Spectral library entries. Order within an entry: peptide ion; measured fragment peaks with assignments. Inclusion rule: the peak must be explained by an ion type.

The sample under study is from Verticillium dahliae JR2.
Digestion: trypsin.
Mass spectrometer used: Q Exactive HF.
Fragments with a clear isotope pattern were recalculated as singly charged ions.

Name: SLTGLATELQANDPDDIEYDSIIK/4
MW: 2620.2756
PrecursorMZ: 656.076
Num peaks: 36
185.09 4 internal DP-CO
186.09 3 internal AN
201.12 46 b2
213.09 24 internal DP
215.14 7 internal LT
225.12 7 internal EL-H2O
230.08 8 internal ND
231.10 4 internal TE
242.15 11 internal LQ
243.14 3 internal EL
260.20 30 y2
272.16 11 internal LTG
301.12 11 internal AND
302.17 7 b3
328.11 94 internal DPD
341.18 19 b4-H2O
343.20 9 internal TGLA
359.19 7 b4
373.28 5 y3
429.17 4 internal QAND
443.14 21 internal DPDD
460.31 28 y4
472.28 4 b5
479.22 3 internal YDSI
495.18 4 internal EYDS
525.30 10 b6-H2O
570.24 9 internal PDDIE
575.34 28 y5
626.35 7 b7-H2O
738.40 100 y6
755.40 19 b8-H2O
773.41 4 b8
867.45 97 y7
980.53 12 y8
1095.56 9 y9
1307.64 16 y11
Confidence: 99%